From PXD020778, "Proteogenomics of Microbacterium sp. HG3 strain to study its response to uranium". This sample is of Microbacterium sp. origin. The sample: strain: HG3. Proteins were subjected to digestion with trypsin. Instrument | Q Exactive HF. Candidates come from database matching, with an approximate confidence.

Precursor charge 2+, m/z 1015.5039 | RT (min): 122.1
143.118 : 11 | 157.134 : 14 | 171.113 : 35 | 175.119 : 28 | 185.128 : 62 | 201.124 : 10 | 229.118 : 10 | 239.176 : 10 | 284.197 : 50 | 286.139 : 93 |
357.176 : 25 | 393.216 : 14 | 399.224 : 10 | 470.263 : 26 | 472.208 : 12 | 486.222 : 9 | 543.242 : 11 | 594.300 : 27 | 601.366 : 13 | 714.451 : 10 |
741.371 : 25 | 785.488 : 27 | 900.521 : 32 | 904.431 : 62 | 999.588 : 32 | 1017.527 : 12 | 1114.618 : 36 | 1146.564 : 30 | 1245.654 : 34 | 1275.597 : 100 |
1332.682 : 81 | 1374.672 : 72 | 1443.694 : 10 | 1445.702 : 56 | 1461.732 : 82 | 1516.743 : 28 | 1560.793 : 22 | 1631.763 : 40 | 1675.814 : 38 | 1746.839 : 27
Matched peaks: 175.119: y1, 594.300: y5, 741.371: y6, 904.431: y7, 1017.527: y8, 1146.564: y9, 1275.597: y10, 1374.672: y11, 1445.702: y12, 1516.743: y13, 1631.763: y14, 171.113: b2, 286.139: b3, 399.224: b4, 143.118: a2, 201.124: int(ID-CO), 229.118: int(ID), 357.176: int(DAAV)
Putative peptide: GIDIDAAVEEIYFGQFSR 90%
Modified residues: none
Matched intensity: 51%
Cleavages seen: 13 of 17
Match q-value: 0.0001
Measured neutral mass: 2028.993 Da
Probable second peptide in the scan: ALVADVESMDVDALAEIIR, charge 2, m/z 1015.53; its peaks: 185.128: b2, 284.197: b3, 470.263: b5, 601.366: y5, 714.451: y6, 785.488: y7, 900.521: y8, 999.588: y9, 1114.618: y10, 1245.654: y11, 1332.682: y12, 1461.732: y13, 1560.793: y14, 1675.814: y15